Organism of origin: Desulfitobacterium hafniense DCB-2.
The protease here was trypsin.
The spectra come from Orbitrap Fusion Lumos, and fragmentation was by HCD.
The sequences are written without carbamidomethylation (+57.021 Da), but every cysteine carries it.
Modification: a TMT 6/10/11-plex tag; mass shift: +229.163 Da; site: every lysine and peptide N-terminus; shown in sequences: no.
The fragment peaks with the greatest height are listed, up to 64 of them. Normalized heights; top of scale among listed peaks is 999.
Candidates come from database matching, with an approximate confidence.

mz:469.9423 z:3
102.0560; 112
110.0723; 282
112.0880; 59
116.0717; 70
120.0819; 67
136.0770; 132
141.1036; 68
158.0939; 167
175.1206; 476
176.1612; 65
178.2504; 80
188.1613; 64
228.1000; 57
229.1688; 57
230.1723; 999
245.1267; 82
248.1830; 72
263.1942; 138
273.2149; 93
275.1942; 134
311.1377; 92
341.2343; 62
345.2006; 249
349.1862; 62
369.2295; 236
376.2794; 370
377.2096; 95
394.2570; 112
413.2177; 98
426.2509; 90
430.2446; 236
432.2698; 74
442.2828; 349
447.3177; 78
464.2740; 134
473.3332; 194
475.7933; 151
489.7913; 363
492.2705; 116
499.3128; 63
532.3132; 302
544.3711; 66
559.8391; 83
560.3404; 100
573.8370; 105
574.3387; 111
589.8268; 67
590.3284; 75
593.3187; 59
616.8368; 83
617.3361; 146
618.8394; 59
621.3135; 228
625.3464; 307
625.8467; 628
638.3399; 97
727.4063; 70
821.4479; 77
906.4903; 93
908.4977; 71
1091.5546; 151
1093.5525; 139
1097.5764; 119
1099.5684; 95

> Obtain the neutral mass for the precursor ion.
That works out to 1406.805 Da: (m/z − 1.00728) × 3.

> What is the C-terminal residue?
That is arginine (R).

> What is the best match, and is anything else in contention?
* DFEKPASR (very high)

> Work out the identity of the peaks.
102.0560 = E immonium, 112.0880 = R-17 immonium, 120.0819 = F immonium, 158.0939 = y1-17, 175.1206 = y1, 230.1723 = whole tag, 245.1267 = y2-17, 345.2006 = b1, 394.2570 = y5^2, 413.2177 = y4-17, 430.2446 = y4, 464.2740 = a2, 489.7913 = b4^2, 492.2705 = b2, 532.3132 = y7^2, 573.8370 = b6^2, 574.3387 = b6^2 M+1, 593.3187 = a3, 621.3135 = b3

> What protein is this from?
Pentapeptide repeat protein (Dhaf_4656, B8FXQ2), residues 254 to 261.

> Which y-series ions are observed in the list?
y1, y4, y5 and y7.

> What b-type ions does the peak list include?
b1, b2, b3, b4 and b6.